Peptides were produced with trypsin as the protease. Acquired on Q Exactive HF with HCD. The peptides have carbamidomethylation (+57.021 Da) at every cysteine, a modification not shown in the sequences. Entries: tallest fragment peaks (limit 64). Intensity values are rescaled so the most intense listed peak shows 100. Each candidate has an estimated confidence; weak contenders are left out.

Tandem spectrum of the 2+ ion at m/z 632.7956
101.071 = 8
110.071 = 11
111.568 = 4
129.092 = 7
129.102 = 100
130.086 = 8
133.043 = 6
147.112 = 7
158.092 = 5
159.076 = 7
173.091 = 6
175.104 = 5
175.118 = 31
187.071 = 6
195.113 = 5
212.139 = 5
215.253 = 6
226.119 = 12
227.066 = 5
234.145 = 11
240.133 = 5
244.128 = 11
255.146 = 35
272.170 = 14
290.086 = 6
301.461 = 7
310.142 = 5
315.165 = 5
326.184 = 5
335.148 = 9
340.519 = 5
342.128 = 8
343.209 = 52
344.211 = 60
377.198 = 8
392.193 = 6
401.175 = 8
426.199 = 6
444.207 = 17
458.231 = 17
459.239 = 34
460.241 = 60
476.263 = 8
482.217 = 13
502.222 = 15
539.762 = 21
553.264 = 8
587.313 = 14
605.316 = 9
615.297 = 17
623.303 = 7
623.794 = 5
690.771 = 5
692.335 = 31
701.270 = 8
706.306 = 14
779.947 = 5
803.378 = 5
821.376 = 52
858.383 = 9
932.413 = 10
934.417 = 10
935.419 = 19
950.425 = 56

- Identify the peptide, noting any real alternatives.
  ADKEESEVAMR (0.99)

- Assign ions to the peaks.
  158.092 y1-NH3
159.076 a2
175.118 y1
187.071 b2
315.165 b3
377.198 y3
426.199 b4-H2O
444.207 b4
459.239 y4-NH3
476.263 y4
539.762 y9 2+
605.316 y5
623.794 parent-H2O 2+
692.335 y6
803.378 y7-H2O
821.376 y7
932.413 y8-H2O
950.425 y8